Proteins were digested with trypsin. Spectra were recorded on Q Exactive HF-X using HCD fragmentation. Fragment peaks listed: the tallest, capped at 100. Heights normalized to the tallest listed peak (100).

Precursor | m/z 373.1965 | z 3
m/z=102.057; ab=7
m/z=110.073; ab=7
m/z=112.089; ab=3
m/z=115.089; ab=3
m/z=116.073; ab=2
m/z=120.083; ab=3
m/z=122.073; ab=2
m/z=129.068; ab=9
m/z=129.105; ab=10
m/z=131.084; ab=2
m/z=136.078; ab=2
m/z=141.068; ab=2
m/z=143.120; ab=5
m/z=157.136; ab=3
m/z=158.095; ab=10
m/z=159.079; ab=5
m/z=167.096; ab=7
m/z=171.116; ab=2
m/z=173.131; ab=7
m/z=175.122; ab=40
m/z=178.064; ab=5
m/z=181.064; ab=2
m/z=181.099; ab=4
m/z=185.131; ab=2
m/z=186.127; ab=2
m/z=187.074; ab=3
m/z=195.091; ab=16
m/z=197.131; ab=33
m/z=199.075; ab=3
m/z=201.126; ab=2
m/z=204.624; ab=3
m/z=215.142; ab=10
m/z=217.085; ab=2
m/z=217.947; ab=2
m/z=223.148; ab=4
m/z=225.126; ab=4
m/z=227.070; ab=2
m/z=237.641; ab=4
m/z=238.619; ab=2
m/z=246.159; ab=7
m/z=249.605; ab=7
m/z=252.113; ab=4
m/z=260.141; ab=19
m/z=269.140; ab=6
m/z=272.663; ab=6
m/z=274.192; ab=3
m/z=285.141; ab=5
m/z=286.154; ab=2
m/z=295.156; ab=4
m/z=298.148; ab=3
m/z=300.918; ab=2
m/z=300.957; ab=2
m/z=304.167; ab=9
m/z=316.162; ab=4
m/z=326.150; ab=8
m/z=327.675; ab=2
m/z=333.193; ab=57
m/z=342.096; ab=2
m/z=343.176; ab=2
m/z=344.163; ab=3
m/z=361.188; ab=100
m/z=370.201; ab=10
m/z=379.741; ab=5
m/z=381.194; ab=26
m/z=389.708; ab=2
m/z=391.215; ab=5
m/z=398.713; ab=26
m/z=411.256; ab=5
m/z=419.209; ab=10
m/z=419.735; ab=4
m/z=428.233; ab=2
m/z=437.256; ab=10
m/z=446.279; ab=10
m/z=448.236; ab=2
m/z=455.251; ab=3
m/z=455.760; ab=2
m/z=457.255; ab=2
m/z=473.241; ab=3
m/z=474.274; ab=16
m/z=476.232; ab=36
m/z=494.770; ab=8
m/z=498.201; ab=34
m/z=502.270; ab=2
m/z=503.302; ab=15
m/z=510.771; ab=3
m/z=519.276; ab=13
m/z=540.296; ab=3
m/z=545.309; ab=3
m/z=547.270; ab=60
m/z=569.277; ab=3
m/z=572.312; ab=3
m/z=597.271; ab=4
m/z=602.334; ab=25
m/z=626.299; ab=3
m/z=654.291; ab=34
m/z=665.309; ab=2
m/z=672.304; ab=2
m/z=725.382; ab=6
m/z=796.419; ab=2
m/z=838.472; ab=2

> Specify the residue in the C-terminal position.
Arginine, i.e. R.

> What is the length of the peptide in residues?
Number of residues: 10.

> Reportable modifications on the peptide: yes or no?
No modification to report.

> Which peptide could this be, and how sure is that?
EDDRVGISAR (very strong, 99%)

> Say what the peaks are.
m/z 102.057: a1
m/z 112.089: imm R-NH3
m/z 158.095: y1-NH3
m/z 175.122: y1
m/z 217.085: a2
m/z 227.070: b2-H2O
m/z 246.159: y2
m/z 249.605: b4-H2O++
m/z 316.162: y3-NH3
m/z 333.193: y3
m/z 342.096: b3-H2O
m/z 379.741: y7++
m/z 428.233: int DRVG
m/z 437.256: y8++
m/z 446.279: y4
m/z 494.770: y9++
m/z 498.201: b4-H2O
m/z 503.302: y5
m/z 597.271: b5-H2O
m/z 654.291: b6-H2O
m/z 672.304: b6

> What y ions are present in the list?
y1, y2, y3, y4, y5, y7, y8 and y9.

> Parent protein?
Cyclic-di-AMP phosphodiesterase (cdnD, A0A1D2KFL5, Brochothrix thermosphacta), residues 599 to 608.

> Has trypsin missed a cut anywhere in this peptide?
Yes, 1; the enzyme did not cut after R4.

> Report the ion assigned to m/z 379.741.
The annotation at m/z 379.741 is y7++, which stands for the last 7 residues (RVGISAR), charge 2+.